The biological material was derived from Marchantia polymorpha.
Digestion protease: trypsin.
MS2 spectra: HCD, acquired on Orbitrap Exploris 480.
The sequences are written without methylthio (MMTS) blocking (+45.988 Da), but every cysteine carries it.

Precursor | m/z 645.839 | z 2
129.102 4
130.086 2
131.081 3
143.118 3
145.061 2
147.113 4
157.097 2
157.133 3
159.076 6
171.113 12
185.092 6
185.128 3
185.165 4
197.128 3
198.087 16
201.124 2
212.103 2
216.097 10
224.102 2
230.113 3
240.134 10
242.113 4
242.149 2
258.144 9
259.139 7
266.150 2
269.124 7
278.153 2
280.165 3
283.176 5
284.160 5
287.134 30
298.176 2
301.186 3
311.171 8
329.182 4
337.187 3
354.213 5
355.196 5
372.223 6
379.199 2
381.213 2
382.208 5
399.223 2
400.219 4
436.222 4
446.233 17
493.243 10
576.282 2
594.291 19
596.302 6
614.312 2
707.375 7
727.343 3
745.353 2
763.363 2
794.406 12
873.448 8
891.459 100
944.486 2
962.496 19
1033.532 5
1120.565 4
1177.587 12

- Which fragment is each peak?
  - y1, 147.113
- y2, 278.153
- y3, 379.199
- y4, 436.222
- y5, 493.243
- y6, 594.291
- y7, 707.375
- y8, 794.406
- y9, 891.459
- y9++, 446.233
- y10, 962.496
- y11, 1033.532
- y12, 1120.565
- y13, 1177.587
- b2, 171.113
- b3, 258.144
- b4, 329.182
- b5, 400.219
- y1-H2O, 129.102
- y1-NH3, 130.086
- y6-H2O, 576.282
- y9-H2O, 873.448
- y10-H2O, 944.486
- b3-H2O, 240.134
- b4-H2O, 311.171
- b5-H2O, 382.208
- a2, 143.118
- a4, 301.186
- a5, 372.223
- internal-SA-CO, 131.081
- internal-GS, 145.061
- internal-PS-CO, 157.097
- internal-SA, 159.076
- internal-PS, 185.092
- internal-GSA-H2O, 198.087
- internal-SI, 201.124
- internal-SAA-H2O, 212.103
- internal-GSA, 216.097
- internal-SAA, 230.113
- internal-PSI-H2O, 280.165
- internal-GSAA, 287.134
- internal-PSI, 298.176
- internal-PSIT, 399.223

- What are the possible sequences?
  IGSAAPSITGGTMK - secure, 99%

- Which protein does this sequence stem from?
  Uncharacterized protein (Mp_6g00580, A0AAF6BM42), residues 985 to 998.

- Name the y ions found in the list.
  y1, y2, y3, y4, y5, y6, y7, y8, y9, y10, y11, y12 and y13.